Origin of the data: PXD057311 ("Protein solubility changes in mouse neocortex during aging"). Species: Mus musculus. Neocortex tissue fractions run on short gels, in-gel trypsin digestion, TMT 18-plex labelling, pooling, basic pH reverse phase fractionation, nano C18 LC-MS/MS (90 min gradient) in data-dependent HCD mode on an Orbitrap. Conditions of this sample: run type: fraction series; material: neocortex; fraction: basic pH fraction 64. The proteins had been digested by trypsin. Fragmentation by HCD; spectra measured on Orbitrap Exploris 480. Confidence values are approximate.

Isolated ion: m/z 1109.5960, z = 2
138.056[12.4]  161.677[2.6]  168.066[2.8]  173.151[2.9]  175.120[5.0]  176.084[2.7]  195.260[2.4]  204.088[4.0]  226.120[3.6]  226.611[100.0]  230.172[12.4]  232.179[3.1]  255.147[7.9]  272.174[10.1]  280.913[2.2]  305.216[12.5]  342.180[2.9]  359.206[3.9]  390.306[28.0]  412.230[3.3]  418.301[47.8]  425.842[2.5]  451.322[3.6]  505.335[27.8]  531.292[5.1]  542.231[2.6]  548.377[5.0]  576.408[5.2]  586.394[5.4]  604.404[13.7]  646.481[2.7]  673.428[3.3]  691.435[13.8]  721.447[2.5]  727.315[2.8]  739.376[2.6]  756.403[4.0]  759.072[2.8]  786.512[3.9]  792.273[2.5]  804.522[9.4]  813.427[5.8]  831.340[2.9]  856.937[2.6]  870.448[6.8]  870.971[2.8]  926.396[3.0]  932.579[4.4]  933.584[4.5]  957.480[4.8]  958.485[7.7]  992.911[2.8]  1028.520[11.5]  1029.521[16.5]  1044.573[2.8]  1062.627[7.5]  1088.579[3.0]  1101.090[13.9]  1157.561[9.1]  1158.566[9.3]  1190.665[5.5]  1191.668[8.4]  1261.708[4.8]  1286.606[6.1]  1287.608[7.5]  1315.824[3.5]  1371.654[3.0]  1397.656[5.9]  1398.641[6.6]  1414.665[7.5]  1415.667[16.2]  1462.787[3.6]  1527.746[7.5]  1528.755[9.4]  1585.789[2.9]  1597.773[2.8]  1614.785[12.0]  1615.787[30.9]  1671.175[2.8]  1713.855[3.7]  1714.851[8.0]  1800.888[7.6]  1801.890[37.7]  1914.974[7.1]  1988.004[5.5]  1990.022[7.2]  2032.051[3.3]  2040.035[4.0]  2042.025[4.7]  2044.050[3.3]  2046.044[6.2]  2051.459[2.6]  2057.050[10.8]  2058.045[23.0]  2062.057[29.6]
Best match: [TMTpro]-ISVSLQEEASGGPQTASPR
Confidence: 0.99
Alternatives: none close
Mods: a TMTpro tag on the N-terminus
Mass error: +9.6 ppm
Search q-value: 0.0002
Organism: Mus musculus
Residues whose order the peaks leave open: P13-Q14, T15-A16
Peaks accounted for:
175.120 → y1
226.120 → internal PQ
255.147 → y2-NH3
272.174 → y2
305.216 → whole tag
342.180 → y3-NH3
359.206 → y3
390.306 → a1
412.230 → y4-H2O
418.301 → b1
505.335 → b2
531.292 → y5
576.408 → a3
586.394 → b3-H2O
604.404 → b3
673.428 → b4-H2O
691.435 → b4
739.376 → y7-NH3
756.403 → y7
786.512 → b5-H2O
804.522 → b5
813.427 → y8
870.448 → y9
932.579 → b6
933.584 → b6 isotope
957.480 → y10
1028.520 → y11
1157.561 → y12
1158.566 → y12 isotope
1190.665 → b8
1261.708 → b9
1286.606 → y13
1287.608 → y13 isotope
1414.665 → y14
1462.787 → b12
1527.746 → y15
1528.755 → y15 isotope
1614.785 → y16
1713.855 → y17
1800.888 → y18
2044.050 → b18